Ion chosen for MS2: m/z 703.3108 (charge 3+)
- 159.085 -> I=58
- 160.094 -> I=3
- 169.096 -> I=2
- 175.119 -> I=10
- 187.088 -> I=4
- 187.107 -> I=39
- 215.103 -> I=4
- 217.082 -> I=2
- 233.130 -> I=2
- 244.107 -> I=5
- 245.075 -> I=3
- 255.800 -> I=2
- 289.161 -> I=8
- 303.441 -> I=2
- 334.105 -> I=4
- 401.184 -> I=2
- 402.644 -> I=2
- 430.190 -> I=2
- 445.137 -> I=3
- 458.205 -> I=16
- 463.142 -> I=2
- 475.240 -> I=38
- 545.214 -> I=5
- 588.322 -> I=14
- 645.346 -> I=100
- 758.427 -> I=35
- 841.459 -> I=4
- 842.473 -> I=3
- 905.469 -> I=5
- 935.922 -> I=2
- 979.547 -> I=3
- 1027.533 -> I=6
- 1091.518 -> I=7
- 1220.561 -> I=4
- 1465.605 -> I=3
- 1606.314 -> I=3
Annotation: 175.12 y1, 289.16 y2, 475.24 y3, 588.32 y4, 645.35 y5, 758.43 y6, 905.47 y7, 1091.52 y9, 1220.56 y10, 215.10 b2, 401.18 b3, 458.21 b4, 1027.53 y9-CH4SO, 187.11 a2, 217.08 internal DE-CO, 244.11 internal WG, 245.08 internal DE, 334.11 internal GEM(ox), 545.21 internal WGWD
Sequences that fit:
1. DVWGWDEEGEM(ox)IGIWNR (0.99)
Mass error: +0.0 ppm; Explained intensity: 75%; Backbone bonds with an ion: 12 of 16; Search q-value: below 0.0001; Protein match: FAD/NAD(P)-binding domain-containing protein (SMACR_05687, A0A8S8ZW16); Location: 608-624; Order not shown by the fragments: D1-V2, W5-E7, G9-E10

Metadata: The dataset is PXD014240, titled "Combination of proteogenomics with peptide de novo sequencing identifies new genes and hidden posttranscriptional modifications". Sample: Sordaria macrospora. Recorded for this sample: strain: R19027 (wild type); genotype: wild type; genome: PRJNA391581; material: mycelium; time: 7 days; medium: BMM liquid medium; method: trypsin digestion, pH 8. Enzyme: trypsin.